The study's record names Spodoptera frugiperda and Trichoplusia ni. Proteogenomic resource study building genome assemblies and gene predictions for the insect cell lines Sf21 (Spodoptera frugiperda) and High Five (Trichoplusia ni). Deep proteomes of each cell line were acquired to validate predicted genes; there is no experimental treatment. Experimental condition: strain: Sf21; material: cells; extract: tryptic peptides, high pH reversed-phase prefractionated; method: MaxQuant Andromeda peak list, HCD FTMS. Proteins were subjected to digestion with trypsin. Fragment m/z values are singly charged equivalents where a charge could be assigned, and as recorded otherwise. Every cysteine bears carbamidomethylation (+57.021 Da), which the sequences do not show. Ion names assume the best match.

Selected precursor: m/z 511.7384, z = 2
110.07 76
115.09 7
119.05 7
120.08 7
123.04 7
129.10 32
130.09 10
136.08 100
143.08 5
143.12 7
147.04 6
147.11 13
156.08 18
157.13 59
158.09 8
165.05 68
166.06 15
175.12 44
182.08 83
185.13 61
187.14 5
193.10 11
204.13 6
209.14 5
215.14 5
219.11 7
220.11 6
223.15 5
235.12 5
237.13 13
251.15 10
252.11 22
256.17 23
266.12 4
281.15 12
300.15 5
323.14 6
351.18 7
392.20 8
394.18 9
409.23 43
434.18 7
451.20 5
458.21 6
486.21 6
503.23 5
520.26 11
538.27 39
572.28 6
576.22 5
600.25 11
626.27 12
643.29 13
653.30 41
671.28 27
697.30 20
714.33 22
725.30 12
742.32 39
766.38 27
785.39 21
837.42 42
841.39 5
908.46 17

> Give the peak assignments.
182.08 y1 +Y, 281.15 y2 +V, 486.21 b4, 600.25 b5 +N, 742.32 b7 +AA, 841.39 b8 +V, 725.30 b7-NH3, 193.10 a2, 458.21 a4, 714.33 a7, 323.14 HNA internal, 394.18 HNAA internal, 451.20 QHNA internal, 110.07 H immonium, 136.08 Y immonium

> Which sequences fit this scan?
GYQHNAAVY, 99%

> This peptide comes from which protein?
Uncharacterized protein LOC118278690 isoform X1 (LOC118278690, A0A9R0E6L3, Spodoptera frugiperda), residues 546 to 554 (other genes whose proteins hold it: 1).